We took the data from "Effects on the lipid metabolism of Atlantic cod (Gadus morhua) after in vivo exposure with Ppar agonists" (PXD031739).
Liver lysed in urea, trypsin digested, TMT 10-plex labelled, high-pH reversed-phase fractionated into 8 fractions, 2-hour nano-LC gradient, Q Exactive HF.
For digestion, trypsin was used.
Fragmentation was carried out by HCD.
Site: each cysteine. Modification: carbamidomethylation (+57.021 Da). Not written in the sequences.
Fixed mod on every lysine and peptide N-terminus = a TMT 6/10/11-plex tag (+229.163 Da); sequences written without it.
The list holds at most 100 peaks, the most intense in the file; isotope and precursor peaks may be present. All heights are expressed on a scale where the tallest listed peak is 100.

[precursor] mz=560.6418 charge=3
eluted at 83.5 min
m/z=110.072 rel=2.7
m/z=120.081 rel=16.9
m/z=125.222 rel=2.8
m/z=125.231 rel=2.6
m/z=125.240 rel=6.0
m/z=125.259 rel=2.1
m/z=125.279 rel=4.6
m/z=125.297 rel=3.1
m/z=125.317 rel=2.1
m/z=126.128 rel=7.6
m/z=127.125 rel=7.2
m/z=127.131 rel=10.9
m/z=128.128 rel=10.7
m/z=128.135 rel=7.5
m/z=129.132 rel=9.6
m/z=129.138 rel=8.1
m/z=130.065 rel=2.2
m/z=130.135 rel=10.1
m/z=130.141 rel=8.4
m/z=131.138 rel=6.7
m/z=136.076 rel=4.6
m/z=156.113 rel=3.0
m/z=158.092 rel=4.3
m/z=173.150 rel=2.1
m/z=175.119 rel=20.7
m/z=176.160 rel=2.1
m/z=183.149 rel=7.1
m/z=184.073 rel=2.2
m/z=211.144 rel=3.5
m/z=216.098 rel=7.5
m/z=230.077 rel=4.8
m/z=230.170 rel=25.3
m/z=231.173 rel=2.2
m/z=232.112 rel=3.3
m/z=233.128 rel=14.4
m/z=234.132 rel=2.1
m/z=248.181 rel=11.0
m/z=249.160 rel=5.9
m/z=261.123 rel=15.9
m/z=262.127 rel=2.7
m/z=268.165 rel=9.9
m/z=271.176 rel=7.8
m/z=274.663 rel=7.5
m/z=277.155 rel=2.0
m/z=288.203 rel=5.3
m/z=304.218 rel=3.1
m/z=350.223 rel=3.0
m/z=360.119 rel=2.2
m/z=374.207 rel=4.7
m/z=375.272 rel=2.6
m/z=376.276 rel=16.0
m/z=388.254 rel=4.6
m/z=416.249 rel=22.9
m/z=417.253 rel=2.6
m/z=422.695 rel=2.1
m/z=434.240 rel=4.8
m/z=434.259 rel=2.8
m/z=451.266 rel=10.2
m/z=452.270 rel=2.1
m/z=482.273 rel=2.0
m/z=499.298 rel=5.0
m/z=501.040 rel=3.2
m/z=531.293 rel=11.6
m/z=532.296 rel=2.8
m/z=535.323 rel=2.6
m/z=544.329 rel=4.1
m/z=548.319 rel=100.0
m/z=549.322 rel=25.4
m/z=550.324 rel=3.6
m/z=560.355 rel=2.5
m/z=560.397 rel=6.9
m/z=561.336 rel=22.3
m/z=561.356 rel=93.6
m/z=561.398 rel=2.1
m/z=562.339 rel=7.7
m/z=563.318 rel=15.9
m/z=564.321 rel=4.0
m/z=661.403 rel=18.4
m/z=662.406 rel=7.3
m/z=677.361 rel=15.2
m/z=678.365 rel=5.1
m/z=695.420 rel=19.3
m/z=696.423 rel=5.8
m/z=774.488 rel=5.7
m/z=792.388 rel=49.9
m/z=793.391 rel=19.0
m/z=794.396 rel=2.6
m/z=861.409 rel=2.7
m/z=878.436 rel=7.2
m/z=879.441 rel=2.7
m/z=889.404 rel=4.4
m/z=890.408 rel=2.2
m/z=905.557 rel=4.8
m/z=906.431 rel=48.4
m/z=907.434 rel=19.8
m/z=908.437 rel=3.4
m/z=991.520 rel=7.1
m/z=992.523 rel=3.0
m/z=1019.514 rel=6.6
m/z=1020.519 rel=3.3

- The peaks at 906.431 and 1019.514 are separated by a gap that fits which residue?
  Measured gap 113.083 versus residue mass 113.084: a match to leucine or isoleucine (L/I).

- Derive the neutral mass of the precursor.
  The neutral mass is 1678.904 Da, from (m/z − 1.00728) × 3.

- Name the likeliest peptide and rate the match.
  1. WFNDNLLPYIR, 99%

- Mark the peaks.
  F immonium: 120.081
reporter: 126.128
reporter: 127.125
reporter: 127.131
reporter: 128.128
reporter: 128.135
reporter: 129.132
reporter: 129.138
reporter: 130.135
reporter: 130.141
reporter: 131.138
Y immonium: 136.076
y1-NH3: 158.092
y1: 175.119
internal LP-CO: 183.149
internal LP: 211.144
internal ND: 230.077
tag ion: 230.170
tag ion iso1: 231.173
internal PY-CO: 233.128
internal PY-CO iso1: 234.132
internal YI-CO: 249.160
internal PY: 261.123
internal PY iso1: 262.127
y2-NH3: 271.176
y4++: 274.663
internal YI: 277.155
y2: 288.203
internal LPY: 374.207
a1: 388.254
b1: 416.249
b1 iso1: 417.253
y3-NH3: 434.240
y3: 451.266
y3 iso1: 452.270
y4-NH3: 531.293
y4-NH3 iso1: 532.296
a2: 535.323
y4: 548.319
y4 iso1: 549.322
y4 iso2: 550.324
b2: 563.318
b2 iso1: 564.321
y5: 661.403
y5 iso1: 662.406
b3: 677.361
b3 iso1: 678.365
y6: 774.488
b4: 792.388
b4 iso1: 793.391
b4 iso2: 794.396
a5: 878.436
a5 iso1: 879.441
b5-NH3: 889.404
b5-NH3 iso1: 890.408
b5: 906.431
b5 iso1: 907.434
b5 iso2: 908.437
a6: 991.520
a6 iso1: 992.523
b6: 1019.514
b6 iso1: 1020.519

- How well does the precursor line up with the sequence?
  Theoretical m/z = 560.6417, thus error = +0.1 ppm.

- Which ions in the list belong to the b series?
  b1, b2, b3, b4, b5 and b6.